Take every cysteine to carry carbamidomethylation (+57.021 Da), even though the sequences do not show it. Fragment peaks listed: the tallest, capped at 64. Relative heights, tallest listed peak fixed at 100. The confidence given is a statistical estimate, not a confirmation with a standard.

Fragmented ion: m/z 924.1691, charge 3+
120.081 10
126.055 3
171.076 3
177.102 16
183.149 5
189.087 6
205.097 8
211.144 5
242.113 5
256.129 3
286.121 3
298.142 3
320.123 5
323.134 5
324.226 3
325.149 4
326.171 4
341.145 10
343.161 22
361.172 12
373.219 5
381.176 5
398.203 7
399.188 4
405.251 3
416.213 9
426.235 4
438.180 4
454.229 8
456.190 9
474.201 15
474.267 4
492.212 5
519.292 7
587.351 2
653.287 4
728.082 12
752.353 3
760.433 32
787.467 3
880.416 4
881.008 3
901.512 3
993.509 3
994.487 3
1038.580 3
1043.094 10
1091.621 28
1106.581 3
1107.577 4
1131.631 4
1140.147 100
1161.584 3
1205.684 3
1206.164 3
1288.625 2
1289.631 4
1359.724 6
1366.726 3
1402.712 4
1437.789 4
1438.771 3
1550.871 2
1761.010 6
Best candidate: STATMPPPINPILASLQHNSILTPTR 0.99
Chemical formula: C122H204N34O37S | Monoisotopic mass: 2769.4847 Da | Error: +0.3 ppm | Share of listed intensity explained: 54% | Source protein: Ubiquitin-associated protein 1 (UBAP1, Q9NZ09) | Organism: Homo sapiens | Measured neutral mass: 2769.485 Da
Peak annotations: b2-H2O 171.076, internal PI-CO 183.149, b2 189.087, internal PI 211.144, b3-H2O 242.113, internal PIL 324.226, b4-H2O 343.161, b4 361.172, y3 373.219, internal PPPI 405.251, b5-H2O 474.201, y4 474.267, b5 492.212, internal PPPIN 519.292, y5 587.351, y7 787.467, y16++ 881.008, y8 901.512, y19++ 1043.094, y20++ 1091.621, y21-NH3++ 1131.631, y21++ 1140.147, y13 1437.789, y14 1550.871, y16 1761.010

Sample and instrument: Organism: Homo sapiens. Fragmentation mode: HCD.